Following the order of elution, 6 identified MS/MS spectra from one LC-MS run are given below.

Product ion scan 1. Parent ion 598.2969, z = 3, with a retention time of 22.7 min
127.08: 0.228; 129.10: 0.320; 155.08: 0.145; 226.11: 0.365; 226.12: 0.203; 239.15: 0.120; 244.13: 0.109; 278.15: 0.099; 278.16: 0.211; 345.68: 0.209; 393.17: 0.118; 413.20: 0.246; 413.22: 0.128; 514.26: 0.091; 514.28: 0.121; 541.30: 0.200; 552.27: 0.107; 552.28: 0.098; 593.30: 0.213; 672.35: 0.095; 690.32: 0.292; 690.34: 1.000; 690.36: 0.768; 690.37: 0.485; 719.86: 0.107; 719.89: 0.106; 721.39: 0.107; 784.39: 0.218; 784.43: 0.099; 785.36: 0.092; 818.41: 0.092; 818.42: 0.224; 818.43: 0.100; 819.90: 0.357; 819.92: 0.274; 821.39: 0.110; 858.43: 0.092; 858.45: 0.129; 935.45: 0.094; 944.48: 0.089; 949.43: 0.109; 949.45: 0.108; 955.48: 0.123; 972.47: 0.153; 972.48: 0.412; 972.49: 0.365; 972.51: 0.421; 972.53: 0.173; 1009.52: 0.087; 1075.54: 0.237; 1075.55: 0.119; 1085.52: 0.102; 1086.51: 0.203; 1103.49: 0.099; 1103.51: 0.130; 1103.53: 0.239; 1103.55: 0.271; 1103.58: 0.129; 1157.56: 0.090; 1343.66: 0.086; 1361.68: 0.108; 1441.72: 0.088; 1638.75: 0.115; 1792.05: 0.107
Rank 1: GPAELRSFNMPSLDKM
Conf.: 0.99
Mods: none | Calculated monoisotopic mass: 1791.8648 Da | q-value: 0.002 | Residues whose order the peaks leave open: G1-P2, L5-F8, S12-L13, K15-M16
Peak annotations: 127.08 a2, 155.08 b2, 226.11 b3, 278.15 y2, 345.68 y6²⁺, 393.17 y3, 413.20 PSLD internal, 541.30 PSLDK internal, 552.27 b10²⁺, 593.30 y5, 672.35 y6-H2O, 690.34 y6, 719.86 y12²⁺, 784.39 y13²⁺, 819.90 y14²⁺, 821.39 y7, 858.45 b8, 935.45 y8, 955.48 b9-NH3, 972.49 b9, 1075.54 a10, 1085.52 b10-H2O, 1086.51 b10-NH3, 1103.53 b10, 1638.75 y14

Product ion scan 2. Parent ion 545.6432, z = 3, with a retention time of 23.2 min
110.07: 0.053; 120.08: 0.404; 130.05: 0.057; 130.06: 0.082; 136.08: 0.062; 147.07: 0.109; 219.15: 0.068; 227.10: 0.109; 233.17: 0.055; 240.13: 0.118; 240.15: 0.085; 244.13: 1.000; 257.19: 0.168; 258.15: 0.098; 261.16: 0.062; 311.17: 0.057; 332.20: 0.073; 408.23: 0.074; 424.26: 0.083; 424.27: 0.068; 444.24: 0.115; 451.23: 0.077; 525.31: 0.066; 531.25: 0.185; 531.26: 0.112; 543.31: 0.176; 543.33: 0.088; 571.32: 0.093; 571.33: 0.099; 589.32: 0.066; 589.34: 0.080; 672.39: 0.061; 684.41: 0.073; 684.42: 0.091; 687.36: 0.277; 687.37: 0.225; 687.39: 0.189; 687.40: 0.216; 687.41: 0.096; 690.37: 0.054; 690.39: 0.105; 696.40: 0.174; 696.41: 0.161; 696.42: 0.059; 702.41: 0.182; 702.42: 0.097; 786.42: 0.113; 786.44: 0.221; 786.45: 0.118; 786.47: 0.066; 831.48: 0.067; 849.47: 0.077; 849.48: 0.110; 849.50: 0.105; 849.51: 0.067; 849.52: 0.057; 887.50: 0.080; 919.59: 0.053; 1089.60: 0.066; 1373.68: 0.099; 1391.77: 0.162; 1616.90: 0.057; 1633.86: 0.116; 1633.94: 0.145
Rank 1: EKAIFLFVDKTVPQ
Conf.: 0.99
Mods: none | Calculated monoisotopic mass: 1633.9079 Da | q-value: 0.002 | Residues whose order the peaks leave open: E1-K2, A3-F5, D9-K10, T11-V12
Peak annotations: 120.08 Imm-F, 130.05 y1-NH3, 147.07 y1, 227.10 y2-NH3, 240.13 b2-H2O, 244.13 y2, 258.15 b2, 261.16 IF internal, 311.17 b3-H2O, 332.20 AIF internal, 408.23 FLF internal, 424.26 b4-H2O, 444.24 y4, 571.33 b5-H2O, 589.34 b5, 684.41 b6-H2O, 687.36 y6, 687.40 b12-H2O²⁺, 696.40 b12²⁺, 702.41 b6, 786.44 y7, 831.48 b7-H2O, 849.48 b7, 1391.77 b12

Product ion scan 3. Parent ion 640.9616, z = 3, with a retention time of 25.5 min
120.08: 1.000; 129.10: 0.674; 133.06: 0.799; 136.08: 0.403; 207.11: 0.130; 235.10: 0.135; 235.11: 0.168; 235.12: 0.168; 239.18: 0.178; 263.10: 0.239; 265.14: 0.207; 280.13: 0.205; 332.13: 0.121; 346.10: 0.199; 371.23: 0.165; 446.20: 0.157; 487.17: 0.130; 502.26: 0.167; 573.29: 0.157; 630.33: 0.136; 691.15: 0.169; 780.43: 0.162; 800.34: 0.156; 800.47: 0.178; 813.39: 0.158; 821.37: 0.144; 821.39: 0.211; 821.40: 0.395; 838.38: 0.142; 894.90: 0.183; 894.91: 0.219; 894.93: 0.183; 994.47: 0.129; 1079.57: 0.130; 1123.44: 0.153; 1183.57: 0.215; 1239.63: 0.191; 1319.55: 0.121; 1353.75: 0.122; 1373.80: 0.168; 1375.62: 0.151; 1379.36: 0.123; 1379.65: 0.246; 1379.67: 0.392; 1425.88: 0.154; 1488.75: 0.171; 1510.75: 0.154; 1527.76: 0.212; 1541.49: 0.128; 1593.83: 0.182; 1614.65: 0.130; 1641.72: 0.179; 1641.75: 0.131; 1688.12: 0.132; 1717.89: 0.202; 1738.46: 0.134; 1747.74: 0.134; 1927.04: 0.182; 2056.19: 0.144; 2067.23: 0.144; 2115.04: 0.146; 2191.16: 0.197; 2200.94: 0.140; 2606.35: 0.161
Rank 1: GKEMKLLAYDDDFDFN
Conf.: 0.90
Mods: none | Calculated monoisotopic mass: 1919.8611 Da | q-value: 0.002 | Residues whose order the peaks leave open: G1-M4, K5-L7, A8-D12, F13-D14
Peak annotations: 120.08 Imm-F, 133.06 y1, 136.08 Imm-Y, 263.10 y2-NH3, 280.13 y2, 446.20 b4, 502.26 EMKL internal, 800.47 b7, 821.37 b14²⁺, 894.91 b15²⁺, 1379.65 b12, 1641.75 b14

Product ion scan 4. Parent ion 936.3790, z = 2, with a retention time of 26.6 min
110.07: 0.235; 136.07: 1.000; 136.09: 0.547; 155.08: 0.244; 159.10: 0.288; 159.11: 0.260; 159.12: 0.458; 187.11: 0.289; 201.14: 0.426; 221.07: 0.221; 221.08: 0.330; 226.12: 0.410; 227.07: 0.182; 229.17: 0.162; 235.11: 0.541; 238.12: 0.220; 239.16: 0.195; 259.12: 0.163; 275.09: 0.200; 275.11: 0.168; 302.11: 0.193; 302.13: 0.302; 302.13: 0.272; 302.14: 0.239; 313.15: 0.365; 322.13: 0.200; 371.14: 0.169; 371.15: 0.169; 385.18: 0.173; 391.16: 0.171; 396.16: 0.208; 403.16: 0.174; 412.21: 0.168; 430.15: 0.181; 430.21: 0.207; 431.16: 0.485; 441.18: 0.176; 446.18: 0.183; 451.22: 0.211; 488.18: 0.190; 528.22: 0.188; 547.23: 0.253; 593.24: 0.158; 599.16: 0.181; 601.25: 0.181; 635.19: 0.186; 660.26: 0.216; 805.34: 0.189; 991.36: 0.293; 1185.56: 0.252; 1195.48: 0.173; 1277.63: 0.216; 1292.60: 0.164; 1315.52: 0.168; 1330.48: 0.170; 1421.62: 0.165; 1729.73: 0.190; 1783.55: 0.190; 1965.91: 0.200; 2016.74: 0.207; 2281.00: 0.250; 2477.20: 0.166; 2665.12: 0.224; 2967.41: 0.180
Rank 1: SVDFNNWKDWEDDSD
Conf.: 0.90
Mods: none | Calculated monoisotopic mass: 1870.7282 Da | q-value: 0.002 | Residues whose order the peaks leave open: S1-V2, F4-N6, W7-W10, S14-D15
Peak annotations: 159.10 Imm-W, 159.12 a2, 187.11 b2, 221.08 y2, 302.13 b3, 660.26 b6-NH3, 991.36 y8-H2O, 1195.48 y9, 1292.60 b10, 1421.62 b11

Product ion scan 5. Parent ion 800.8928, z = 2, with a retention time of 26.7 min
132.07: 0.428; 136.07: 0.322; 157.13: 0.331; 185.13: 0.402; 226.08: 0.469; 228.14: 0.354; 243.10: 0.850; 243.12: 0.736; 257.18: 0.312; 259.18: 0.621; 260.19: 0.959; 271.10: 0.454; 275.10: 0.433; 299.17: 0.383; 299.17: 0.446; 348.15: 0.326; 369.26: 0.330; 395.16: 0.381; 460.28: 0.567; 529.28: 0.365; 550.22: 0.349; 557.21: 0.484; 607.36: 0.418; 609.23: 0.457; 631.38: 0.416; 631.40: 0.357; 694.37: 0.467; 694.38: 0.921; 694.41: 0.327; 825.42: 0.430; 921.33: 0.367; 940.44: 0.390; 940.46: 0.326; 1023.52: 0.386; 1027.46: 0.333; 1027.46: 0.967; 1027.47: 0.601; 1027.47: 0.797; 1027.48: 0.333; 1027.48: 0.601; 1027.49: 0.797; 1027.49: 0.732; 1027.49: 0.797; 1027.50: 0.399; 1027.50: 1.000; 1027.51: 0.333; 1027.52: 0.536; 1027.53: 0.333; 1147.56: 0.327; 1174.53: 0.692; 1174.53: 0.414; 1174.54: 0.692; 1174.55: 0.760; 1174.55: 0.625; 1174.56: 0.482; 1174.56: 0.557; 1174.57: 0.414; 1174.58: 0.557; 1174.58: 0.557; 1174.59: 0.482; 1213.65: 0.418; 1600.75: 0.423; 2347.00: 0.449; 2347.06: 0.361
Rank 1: ALNQFSDMSFAEIK
Conf.: 0.99
Mods: none | Calculated monoisotopic mass: 1599.7603 Da | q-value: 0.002 | Residues whose order the peaks leave open: A1-L2, A11-E12, I13-K14
Peak annotations: 157.13 a2, 185.13 b2, 260.19 y2, 299.17 b3, 460.28 y4, 607.36 y5, 694.38 y6, 825.42 y7, 940.44 y8, 1027.48 y9, 1174.55 y10, 1600.75 precursor

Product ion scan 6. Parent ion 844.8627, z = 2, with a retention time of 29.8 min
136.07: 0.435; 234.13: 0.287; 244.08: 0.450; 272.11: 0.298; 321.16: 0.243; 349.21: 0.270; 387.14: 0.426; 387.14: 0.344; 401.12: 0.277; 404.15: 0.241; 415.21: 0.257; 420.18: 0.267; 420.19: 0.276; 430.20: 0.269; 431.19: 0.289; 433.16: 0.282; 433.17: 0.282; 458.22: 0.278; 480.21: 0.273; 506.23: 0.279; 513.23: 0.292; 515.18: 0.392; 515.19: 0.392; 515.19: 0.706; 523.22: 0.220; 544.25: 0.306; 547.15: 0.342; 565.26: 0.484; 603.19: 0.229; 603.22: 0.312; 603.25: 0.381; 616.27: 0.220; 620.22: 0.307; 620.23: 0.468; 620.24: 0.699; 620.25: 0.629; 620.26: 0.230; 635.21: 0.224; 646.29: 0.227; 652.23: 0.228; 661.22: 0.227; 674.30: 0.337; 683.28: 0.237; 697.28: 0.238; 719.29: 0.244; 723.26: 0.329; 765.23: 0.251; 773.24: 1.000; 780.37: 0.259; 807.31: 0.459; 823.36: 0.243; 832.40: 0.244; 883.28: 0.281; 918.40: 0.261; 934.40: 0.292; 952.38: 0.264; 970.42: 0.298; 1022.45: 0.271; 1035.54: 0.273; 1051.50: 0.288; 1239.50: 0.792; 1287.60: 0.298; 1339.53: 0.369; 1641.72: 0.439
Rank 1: AAANFFSASCVPCADQS
Conf.: 0.90
Mods: none | Calculated monoisotopic mass: 1687.6970 Da | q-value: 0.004 | Residues whose order the peaks leave open: A1-A8, S9-C10, P12-C13, A14-S17
Peak annotations: 420.18 y4, 458.22 b5-NH3, 603.22 y6-NH3, 620.24 y6, 719.29 y7, 780.37 b8, 952.38 b10-H2O, 970.42 b10, 1051.50 b11-H2O

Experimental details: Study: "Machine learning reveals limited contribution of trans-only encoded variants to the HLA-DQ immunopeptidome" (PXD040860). The sample was obtained from Homo sapiens. Experimental condition: run type: fraction series; strain: IHW09004; material: HLA-homozygous B lymphoblastoid cells; medium: RPMI with 15% fetal bovine serum and sodium pyruvate; extract: HLA-DQ-bound peptides (SPVL3 antibody affinity eluate); fraction: RP-HPLC fraction 23. The peptides were measured without protease digestion. Data were collected on TripleTOF 5600.